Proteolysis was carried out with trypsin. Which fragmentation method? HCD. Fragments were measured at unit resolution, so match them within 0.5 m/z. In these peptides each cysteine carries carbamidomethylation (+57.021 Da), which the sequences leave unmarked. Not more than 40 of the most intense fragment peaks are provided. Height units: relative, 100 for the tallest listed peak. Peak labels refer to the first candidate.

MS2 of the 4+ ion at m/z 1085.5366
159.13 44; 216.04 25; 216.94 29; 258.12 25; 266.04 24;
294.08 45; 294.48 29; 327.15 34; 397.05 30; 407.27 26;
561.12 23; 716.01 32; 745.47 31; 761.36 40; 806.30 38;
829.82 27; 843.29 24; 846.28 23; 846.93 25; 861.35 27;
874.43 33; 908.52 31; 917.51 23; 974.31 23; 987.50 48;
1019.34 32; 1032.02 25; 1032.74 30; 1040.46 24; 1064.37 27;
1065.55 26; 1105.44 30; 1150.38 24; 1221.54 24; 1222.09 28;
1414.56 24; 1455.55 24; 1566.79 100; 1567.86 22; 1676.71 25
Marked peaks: 294.08: y2 +FK, 407.27: y3 +I, 1566.79: y13, 1032.02: y18^2, 1222.09: y21^2 +AYF, 1676.71: y28^2, 216.04: b2 +TN, 761.36: b7, 874.43: b8 +L, 987.50: b9 +L, 1414.56: b13-H2O, 1105.44: y19^2 or y9-NH3, 159.13: imm W, 1567.86: y13 13C
First choice: TNFDPSVLLPSCTDYWAYFGSLTHPPLHESVTWIIFK
ID confidence: fairly high
Formula: C206H292N46O56S; Mass error: +0.8 ppm; Cleavages seen: 9 of 36; Neutral mass: 4338.117 Da; Cleavage: one end was not made by the enzyme